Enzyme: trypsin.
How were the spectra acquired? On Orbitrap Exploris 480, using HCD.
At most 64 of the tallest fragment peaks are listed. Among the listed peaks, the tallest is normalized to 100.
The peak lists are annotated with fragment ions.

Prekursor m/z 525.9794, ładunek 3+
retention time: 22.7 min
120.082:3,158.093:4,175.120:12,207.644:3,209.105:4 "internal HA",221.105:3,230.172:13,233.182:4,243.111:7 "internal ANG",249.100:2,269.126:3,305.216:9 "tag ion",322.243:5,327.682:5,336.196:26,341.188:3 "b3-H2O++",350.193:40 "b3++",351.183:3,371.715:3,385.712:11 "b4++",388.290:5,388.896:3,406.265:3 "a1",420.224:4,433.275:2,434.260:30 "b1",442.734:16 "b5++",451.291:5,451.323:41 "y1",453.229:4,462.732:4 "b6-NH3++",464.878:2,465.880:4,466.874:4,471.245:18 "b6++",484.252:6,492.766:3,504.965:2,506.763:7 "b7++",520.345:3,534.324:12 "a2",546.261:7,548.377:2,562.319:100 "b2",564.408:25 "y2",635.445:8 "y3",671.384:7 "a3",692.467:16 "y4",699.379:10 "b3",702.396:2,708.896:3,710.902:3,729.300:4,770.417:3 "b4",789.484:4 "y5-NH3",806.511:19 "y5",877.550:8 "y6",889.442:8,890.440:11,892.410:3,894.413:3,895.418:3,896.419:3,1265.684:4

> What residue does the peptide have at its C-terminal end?
The residue is lysine (K).

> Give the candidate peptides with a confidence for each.
[TMTpro]-EQHANGALK[TMTpro] (confidence 99%)